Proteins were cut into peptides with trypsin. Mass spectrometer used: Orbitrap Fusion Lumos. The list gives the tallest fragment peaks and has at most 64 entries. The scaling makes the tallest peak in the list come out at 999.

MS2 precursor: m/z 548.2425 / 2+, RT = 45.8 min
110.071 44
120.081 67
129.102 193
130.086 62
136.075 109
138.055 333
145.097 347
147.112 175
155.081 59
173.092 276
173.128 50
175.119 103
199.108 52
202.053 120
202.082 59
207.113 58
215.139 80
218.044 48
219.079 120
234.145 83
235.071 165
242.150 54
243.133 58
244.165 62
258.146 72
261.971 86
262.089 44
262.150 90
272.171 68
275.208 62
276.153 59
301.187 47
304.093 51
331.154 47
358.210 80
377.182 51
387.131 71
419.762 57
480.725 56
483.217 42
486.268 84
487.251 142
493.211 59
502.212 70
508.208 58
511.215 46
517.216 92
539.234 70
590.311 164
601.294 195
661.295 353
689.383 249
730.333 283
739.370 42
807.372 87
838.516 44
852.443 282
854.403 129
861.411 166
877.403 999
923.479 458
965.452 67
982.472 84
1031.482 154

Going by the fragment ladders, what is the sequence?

The precursor at m/z 548.2425, charge 2+, has a neutral mass of 1094.470 Da.

Take water plus a proton (19.018) as the start and read the y series from the C-terminus:
y1 147.112: +128.094 = K
y2 244.165: +97.053 = P
y3 301.187: +57.022 = G
y4 358.210: +57.023 = G
y5 486.268: +128.058 = Q
y6 601.294: +115.026 = D
y7 730.333: +129.039 = E
y8 877.403: +147.070 = F
Spacing between the final y ion and MH+: 218.07 = maybe A + M(+15.99), or M + S; order not shown

Sequence with mass gaps: (218.07 Da)FEDQGGPK.

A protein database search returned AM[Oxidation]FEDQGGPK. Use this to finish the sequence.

218.07 Da is AM[Oxidation], whose residues add up to 218.073.
The whole peptide comes to 1094.470 Da, against 1094.470 measured.

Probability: 99%
Peak identities:
F immonium: 120.08
y1-H2O: 129.10
y1-NH3: 130.09
y1: 147.11
b2-CH4SO: 155.08
b2: 219.08
y2: 244.17
y3: 301.19
y4: 358.21
y5: 486.27
precursor-H2O++: 539.23
y6: 601.29
y7: 730.33
y8: 877.40
Probably mixed in: TAAYVNSIEK, 2+, precursor 548.29. Ions: b2 173.09, y2 276.15, y5 590.31, y6 689.38, y7 852.44, y8 923.48